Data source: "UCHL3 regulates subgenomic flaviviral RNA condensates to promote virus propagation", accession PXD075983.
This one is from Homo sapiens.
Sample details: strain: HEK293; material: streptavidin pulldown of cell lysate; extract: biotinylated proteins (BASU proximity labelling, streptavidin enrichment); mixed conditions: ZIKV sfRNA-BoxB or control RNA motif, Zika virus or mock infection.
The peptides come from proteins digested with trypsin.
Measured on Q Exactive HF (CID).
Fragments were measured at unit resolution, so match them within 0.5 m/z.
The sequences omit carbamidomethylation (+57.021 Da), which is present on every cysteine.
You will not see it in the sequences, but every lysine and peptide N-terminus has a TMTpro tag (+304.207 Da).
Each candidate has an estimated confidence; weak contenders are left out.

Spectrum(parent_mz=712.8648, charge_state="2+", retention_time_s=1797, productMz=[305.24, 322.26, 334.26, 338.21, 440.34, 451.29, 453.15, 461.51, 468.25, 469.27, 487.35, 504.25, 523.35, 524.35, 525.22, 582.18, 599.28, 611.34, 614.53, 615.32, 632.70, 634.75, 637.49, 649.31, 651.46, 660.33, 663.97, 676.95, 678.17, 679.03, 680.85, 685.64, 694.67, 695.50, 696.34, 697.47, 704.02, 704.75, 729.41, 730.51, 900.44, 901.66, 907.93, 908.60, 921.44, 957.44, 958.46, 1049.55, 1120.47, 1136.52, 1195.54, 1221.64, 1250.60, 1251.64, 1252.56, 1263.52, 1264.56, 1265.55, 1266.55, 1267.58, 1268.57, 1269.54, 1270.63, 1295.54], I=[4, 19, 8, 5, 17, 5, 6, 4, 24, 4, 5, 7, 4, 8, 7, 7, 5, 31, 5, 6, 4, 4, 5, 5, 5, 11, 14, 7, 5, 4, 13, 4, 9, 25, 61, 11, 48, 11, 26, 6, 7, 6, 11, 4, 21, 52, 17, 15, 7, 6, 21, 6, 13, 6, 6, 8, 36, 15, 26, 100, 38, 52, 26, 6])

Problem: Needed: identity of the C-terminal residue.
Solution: It is arginine (R).

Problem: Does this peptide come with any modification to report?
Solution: The answer is no.

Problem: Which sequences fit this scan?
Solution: YGGNPQQSNR
Match confidence: 0.99

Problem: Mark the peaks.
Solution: 440.34 = a1, 468.25 = b1, 469.27 = b1 iso1, 504.25 = y4, 582.18 = b3, 615.32 = y5-NH3, 696.34 = b4, 697.47 = b4 iso1, 704.02 = p-H2O++, 729.41 = y6, 730.51 = y6 iso1, 900.44 = y8, 921.44 = b6, 957.44 = y9, 958.46 = y9 iso1, 1049.55 = b7, 1136.52 = b8, 1250.60 = b9, 1251.64 = b9 iso1

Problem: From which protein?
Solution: Ankyrin repeat domain-containing protein 11 (ANKRD11, Q6UB99), residues 256 to 265.

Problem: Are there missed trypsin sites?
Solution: None.